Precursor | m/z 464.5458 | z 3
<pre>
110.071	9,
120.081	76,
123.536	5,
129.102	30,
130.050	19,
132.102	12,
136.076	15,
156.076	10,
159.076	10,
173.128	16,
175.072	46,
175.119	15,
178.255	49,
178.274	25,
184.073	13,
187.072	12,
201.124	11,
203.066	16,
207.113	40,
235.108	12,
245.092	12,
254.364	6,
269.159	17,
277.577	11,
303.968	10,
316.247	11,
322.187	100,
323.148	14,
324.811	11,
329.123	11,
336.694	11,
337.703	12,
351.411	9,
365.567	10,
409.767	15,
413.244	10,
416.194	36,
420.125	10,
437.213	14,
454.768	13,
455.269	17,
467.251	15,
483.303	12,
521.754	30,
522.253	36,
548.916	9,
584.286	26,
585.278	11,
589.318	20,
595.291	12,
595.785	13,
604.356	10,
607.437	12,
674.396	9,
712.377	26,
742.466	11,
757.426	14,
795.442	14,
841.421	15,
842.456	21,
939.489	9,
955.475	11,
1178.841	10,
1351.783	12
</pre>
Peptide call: DSFSNEKFDFR (very strong)
Chemical formula: C62H86N16O21
Monoisotopic mass: 1390.6153 Da
Precursor mass error: +0.2 ppm
Explained intensity: 37%
Protein: Attractin (ATRN, O75882)
Location: 1236-1246
Taxon: Homo sapiens
Measured neutral mass: 1390.616 Da
Order not fixed by the main ion series: D1-S2
Peak annotations: 175.119 y1 +R; 322.187 y2 +F; 437.213 y3 +D; 584.286 y4 +F; 712.377 y5 +K; 841.421 y6 +E; 955.475 y7 +N; 521.754 y8^2 +S; 595.291 y9^2 +F; 203.066 b2 +DS; 175.072 a2; 120.081 imm F; 522.253 y8^2 isotope

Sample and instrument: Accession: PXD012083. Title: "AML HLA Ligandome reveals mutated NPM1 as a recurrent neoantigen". Organism(s): Homo sapiens. Take into account that no protease digestion was applied to these peptides. How were the ions fragmented? By HCD.